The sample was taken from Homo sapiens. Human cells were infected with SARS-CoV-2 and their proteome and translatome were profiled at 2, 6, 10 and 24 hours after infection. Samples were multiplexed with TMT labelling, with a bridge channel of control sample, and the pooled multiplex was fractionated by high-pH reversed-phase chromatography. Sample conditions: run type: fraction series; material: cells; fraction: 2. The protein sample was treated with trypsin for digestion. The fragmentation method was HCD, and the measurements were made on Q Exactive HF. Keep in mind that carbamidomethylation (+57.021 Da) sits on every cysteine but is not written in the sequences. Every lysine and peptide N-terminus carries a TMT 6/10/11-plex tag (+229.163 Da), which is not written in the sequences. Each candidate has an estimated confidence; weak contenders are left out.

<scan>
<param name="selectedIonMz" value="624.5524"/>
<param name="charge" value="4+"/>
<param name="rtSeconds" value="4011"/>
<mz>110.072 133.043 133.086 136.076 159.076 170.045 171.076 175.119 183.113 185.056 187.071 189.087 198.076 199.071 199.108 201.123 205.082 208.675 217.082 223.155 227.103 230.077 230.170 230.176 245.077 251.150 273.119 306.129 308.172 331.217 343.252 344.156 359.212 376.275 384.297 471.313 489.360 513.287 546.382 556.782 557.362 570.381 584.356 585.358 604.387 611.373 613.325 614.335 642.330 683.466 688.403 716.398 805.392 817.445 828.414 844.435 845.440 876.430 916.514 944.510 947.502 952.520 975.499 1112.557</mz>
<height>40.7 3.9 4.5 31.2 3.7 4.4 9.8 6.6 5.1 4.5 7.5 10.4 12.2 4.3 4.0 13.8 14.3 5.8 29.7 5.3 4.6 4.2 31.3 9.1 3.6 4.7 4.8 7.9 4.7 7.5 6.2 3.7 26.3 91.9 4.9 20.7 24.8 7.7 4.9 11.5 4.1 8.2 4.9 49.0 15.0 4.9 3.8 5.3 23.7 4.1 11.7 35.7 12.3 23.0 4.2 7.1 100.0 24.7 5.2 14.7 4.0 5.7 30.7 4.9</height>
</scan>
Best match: EPGEYAVHIM[Oxidation]CDDEDIK
Confidence: almost certain
Competing matches: nothing close
Precursor mass error: +1.7 ppm
Intensity explained: 54%
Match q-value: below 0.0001
Species: Homo sapiens
Neutral mass: 2494.180 Da
Order not shown by the fragments: P2-G3, M10-E14
Ion assignments: 110.072 imm(H) | 133.043 imm(C(cam)) | 136.076 imm(Y) | 159.076 GE-CO internal | 187.071 GE internal | 217.082 DE-CO internal | 223.155 HI-CO internal | 230.170 intact tag | 245.077 DE internal | 251.150 HI internal | 308.172 AVH internal | 331.217 a(1) | 359.212 b(1) | 376.275 y(1) | 489.360 y(2) | 513.287 b(3) | 556.782 b(8)²⁺ | 604.387 y(3) | 613.325 b(9)²⁺ | 614.335 a(4) | 642.330 b(4) | 716.398 y(4)-NH3 | 805.392 b(5) | 876.430 b(6) | 947.502 a(7) | 975.499 b(7) | 1112.557 b(8)